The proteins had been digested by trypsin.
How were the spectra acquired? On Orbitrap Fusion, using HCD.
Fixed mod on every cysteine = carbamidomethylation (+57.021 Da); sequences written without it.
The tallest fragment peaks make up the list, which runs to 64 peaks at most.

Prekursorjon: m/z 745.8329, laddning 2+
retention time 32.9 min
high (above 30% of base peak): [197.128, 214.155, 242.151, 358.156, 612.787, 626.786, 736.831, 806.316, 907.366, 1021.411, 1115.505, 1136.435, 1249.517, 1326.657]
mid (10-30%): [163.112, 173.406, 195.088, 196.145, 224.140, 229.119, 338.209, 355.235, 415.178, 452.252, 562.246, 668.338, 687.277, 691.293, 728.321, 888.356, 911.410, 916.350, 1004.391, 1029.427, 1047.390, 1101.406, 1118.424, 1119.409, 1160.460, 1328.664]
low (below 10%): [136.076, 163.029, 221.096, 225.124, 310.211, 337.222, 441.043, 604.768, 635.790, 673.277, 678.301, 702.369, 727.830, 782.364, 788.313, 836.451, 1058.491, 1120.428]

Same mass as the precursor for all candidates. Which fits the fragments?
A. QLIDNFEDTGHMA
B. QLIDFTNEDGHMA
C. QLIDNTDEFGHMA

QLIDNTDEFGHMA, choice C.

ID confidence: very high, 99%
Interpreted peaks: 1136.435 [y10+], 1249.517 [y11+], 214.155 [a2+], 736.831 [p-H2O++], 242.151 [b2+], 1115.505 [b10-H2O+], 1021.411 [y9+], 626.786 [b11-H2O++], 907.366 [y8+], 358.156 [y3+], 806.316 [y7+], 415.178 [y4+], 224.140 [b2-H2O+], 562.246 [y5+], 1119.409 [y10-NH3+], 691.293 [y6+], 355.235 [b3+], 452.252 [b4-H2O+], 229.119 [internal-ID], 338.209 [b3-NH3+], 911.410 [b8-H2O+], 1118.424 [y10-H2O+], 195.088 [internal-GH], 782.364 [b7-H2O+], 673.277 [y6-H2O+], 1058.491 [b9-H2O+], 788.313 [y7-H2O+], 221.096 [y2+], 337.222 [b3-H2O+], 225.124 [b2-NH3+], 635.790 [b11++]